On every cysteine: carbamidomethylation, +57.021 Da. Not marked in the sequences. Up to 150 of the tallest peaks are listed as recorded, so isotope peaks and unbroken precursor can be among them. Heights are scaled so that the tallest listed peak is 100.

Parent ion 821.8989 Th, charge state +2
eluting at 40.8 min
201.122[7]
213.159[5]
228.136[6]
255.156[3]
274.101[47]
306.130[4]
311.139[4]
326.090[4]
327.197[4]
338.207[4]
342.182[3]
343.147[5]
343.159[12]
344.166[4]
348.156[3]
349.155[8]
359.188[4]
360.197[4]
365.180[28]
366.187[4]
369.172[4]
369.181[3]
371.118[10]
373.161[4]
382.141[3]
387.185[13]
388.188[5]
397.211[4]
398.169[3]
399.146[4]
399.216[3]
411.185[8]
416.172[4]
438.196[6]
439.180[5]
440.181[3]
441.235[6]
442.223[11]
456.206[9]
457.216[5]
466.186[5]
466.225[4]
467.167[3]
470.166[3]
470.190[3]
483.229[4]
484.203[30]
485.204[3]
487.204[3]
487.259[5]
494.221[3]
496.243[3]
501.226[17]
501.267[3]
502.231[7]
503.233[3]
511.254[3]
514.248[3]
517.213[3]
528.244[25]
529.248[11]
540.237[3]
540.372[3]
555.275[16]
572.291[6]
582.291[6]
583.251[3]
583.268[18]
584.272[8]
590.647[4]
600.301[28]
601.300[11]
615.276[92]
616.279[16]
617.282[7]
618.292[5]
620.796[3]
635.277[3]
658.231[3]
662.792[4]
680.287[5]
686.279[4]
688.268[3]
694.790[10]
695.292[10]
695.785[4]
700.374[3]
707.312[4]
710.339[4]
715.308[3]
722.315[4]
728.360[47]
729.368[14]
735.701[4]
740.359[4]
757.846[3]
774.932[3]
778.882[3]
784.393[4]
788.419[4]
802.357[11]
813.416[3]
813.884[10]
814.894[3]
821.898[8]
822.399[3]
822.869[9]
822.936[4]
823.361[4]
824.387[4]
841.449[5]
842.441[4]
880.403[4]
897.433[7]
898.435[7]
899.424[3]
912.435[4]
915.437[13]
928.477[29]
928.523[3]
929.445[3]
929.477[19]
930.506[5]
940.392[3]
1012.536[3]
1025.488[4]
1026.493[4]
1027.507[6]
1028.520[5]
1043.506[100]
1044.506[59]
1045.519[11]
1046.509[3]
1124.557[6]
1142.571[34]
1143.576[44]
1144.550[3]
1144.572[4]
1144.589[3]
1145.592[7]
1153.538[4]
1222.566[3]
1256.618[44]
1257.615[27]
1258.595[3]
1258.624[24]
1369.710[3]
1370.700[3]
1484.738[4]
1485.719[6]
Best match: SADLNVDSIISYW[Dioxidation]K
Estimated confidence: strong, 90%
Elemental formula: C73H111N17O26
Calculated monoisotopic mass: 1641.7886 Da
Precursor error: -3.3 ppm
Explained intensity: 69%
Cleavages seen: 11 of 13
From protein: Chitinase-like protein 3 (Chil3, O35744)
Location: 238-251
Observed mass: 1641.783 Da
Order taken from the database: S1-A2, W13-K14
Assignments: internal SI at 201.122; b3 at 274.101; internal DLN at 343.159; internal DLN isotope at 344.166; y2-NH3 at 348.156; y2 at 365.180; y2 isotope at 366.187; b4-H2O at 369.181; internal YW[Dioxidation] at 382.141; b4 at 387.185; b4 isotope at 388.188; b5-H2O at 483.229; b5-NH3 at 484.203; b5-NH3 isotope at 485.204; b5 at 501.226; b5 isotope at 502.231; b5 2nd isotope at 503.233; y3 at 528.244; y3 isotope at 529.248; b6-H2O at 582.291; b6-NH3 at 583.268; b6-NH3 isotope at 584.272; b6 at 600.301; b6 isotope at 601.300; y4 at 615.276; y4 isotope at 616.279; y4 2nd isotope at 617.282; y5-H2O at 710.339; y5 at 728.360; y5 isotope at 729.368; b8 at 802.357; precursor^2+ at 821.898; precursor^2+ isotope at 822.399; y6 at 841.449; b9-H2O at 897.433; b9-H2O isotope at 898.435; b9 at 915.437; y7 at 928.477; y7 isotope at 929.477; y8-H2O at 1025.488; y8-NH3 at 1026.493; y8 at 1043.506; y8 isotope at 1044.506; y8 2nd isotope at 1045.519; y9-H2O at 1124.557; y9 at 1142.571; y9 isotope at 1143.576; y9 2nd isotope at 1144.572; y9 2nd isotope at 1144.589; y10 at 1256.618; y10 isotope at 1257.615; y10 2nd isotope at 1258.624; y11 at 1369.710; y12 at 1484.738

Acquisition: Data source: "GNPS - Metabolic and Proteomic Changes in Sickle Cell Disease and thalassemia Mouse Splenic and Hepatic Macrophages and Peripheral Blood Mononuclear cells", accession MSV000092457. Organism(s): Mus musculus. Sample conditions: material: spleen macrophages; health: beta-thalassemia; genotype: Hbbth3/+ (heterozygous beta1/beta2 globin deletion). Proteolysis: trypsin. The mass spectrometer was timsTOF Pro 2.